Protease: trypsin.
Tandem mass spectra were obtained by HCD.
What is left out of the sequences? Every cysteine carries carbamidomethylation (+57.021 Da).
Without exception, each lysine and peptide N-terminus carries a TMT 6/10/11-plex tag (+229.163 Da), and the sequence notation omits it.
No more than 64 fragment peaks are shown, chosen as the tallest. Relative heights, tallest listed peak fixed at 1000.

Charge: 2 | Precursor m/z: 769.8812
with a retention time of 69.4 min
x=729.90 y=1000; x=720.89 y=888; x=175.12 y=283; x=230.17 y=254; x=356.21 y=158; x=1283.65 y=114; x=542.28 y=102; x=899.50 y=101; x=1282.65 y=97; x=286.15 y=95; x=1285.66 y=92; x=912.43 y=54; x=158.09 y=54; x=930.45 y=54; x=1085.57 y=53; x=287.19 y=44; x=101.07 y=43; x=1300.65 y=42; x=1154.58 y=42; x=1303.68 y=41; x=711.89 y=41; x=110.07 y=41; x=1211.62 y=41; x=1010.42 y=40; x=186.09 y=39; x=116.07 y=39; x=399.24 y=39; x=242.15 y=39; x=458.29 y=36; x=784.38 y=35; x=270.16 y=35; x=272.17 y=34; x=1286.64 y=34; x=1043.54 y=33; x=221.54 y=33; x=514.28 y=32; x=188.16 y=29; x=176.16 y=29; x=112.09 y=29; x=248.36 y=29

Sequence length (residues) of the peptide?
12 residues long.

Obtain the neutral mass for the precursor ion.
By the relation M = (m/z − 1.00728) × 2, M is 1537.748 Da.

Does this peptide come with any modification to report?
Yes. What should be reported: phosphorylation on S2.

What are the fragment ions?
175.12 (y1), 899.50 (y8), 1085.57 (y10), 287.19 (b1), 1010.42 (b8), 158.09 (y1-NH3), 286.15 (y2-NH3), 399.24 (y3-NH3), 1154.58 (y11-H3PO4), 356.21 (b2-H3PO4), 542.28 (b4-H3PO4), 784.38 (b7-H3PO4), 912.43 (b8-H3PO4), 720.89 (precursor-H3PO4++), 186.09 (int. GQ), 242.15 (int. QI), 101.07 (imm(Q)), 112.09 (imm(R-NH3)), 230.17 (tag ion)

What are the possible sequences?
#1 GS[+79.9663]GEGQGQILQR: confident

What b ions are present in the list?
b1 and b8.

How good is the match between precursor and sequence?
The calculated m/z equals 769.8799; accordingly, the error equals +1.7 ppm.

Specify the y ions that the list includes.
y1, y8 and y10.

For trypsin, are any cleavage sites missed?
No site was missed.